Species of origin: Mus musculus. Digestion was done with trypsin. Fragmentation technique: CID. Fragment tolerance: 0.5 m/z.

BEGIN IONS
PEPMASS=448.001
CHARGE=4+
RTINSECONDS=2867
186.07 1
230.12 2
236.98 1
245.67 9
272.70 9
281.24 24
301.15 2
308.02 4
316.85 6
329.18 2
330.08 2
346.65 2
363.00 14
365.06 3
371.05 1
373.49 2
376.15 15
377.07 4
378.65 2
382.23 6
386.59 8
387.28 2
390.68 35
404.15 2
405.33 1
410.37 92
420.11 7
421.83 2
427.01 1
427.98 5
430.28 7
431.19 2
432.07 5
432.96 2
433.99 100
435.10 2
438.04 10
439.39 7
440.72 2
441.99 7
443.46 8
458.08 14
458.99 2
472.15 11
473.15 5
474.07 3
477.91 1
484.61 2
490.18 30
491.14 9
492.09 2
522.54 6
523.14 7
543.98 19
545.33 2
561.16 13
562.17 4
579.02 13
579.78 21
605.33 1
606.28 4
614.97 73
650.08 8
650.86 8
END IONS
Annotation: 245.67 = y2(2+), 281.24 = y3(2+), 376.15 = y1, 377.07 = y1+i, 438.04 = y6(2+), 458.08 = b6(2+), 472.15 = y2-H2O, 490.18 = y2, 491.14 = y2+i, 561.16 = y3, 562.17 = y3+i, 579.78 = b8(2+), 614.97 = b9(2+)
Call: [+229.1629]-HQAFMAELAANK[+229.1629] [secure]
Theoretical neutral mass: 1787.9758 Da; Matched intensity: 35%; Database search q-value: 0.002; From protein: Spectrin beta chain (Sptbn2, Q68FG2); Measured neutral mass: 1787.975 Da